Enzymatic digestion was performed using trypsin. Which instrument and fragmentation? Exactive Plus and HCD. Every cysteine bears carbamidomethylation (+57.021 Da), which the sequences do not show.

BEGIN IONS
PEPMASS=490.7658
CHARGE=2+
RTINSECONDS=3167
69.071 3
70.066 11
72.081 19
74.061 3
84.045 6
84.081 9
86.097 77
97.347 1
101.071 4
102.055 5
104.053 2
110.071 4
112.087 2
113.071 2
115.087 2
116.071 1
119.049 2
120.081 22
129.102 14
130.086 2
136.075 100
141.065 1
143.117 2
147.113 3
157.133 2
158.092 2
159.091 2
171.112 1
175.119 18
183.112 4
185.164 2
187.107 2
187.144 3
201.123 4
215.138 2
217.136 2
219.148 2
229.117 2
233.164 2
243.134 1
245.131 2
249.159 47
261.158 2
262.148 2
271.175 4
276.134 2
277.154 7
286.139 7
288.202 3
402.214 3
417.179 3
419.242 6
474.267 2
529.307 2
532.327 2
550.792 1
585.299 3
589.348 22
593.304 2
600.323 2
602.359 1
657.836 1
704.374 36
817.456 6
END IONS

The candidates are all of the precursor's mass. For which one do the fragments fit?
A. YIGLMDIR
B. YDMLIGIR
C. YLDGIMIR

Candidate C. b and y ions with a match: 5 for A, 3 for B and 8 for C.

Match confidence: 99%
Marked peaks: 86.097: immonium L/I, 104.053: immonium M, 112.087: immonium R-NH3, 136.075: immonium Y, 143.117: int. GI-CO, 158.092: y1-NH3+, 171.112: int. GI, 175.119: y1+, 201.123: int. LD-CO, 217.136: int. IM-CO, 229.117: int. LD, 245.131: int. IM, 249.159: a2+, 271.175: y2-NH3+, 277.154: b2+, 286.139: int. LDG, 288.202: y2+, 402.214: y3-NH3+, 417.179: int. DGIM, 419.242: y3+, 532.327: y4+, 589.348: y5+, 704.374: y6+, 817.456: y7+